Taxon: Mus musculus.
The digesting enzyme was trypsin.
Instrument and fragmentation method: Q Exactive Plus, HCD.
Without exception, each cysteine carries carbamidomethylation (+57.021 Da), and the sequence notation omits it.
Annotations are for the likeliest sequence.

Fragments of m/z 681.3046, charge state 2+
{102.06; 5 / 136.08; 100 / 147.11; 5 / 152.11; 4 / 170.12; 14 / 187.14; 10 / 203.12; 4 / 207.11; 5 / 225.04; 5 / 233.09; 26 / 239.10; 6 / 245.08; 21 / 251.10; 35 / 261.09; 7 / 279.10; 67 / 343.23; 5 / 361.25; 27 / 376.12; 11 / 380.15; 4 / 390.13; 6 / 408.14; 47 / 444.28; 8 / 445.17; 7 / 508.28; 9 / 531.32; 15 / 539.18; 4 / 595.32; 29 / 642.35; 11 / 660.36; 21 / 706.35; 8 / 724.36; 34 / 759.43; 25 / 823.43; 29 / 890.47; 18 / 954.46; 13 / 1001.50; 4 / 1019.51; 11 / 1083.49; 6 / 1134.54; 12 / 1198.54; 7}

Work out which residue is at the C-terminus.
Lysine, written K.

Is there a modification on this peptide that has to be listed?
Yes, namely oxidation on M8 and hydroxyisobutyrylation on K9.

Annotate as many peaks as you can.
147.11 y1+ +K; 361.25 y2+ +K[+86.0368]; 508.28 y3+ +M[+15.9949]; 595.32 y4+ +S; 724.36 y5+ +E; 823.43 y6+ +V; 954.46 y7+ +M; 1198.54 y9+ +DE; 279.10 b2+ +YD; 408.14 b3+ +E; 539.18 b4+ +M; 343.23 y2-H2O+; 444.28 y3-CH4SO+; 531.32 y4-CH4SO+; 660.36 y5-CH4SO+; 706.35 y5-H2O+; 759.43 y6-CH4SO+; 890.47 y7-CH4SO+; 1019.51 y8-CH4SO+; 1134.54 y9-CH4SO+; 261.09 b2-H2O+; 390.13 b3-H2O+; 251.10 a2+; 380.15 a3+; 245.08 int DE; 376.12 int DEM; 102.06 imm(E); 136.08 imm(Y)

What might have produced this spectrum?
YDEMVESM[+15.9949]K[+86.0368]K
Match confidence: probable, 90%
Next best: none found

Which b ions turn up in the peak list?
b2, b3 and b4.

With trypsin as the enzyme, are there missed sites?
Missed sites: 0.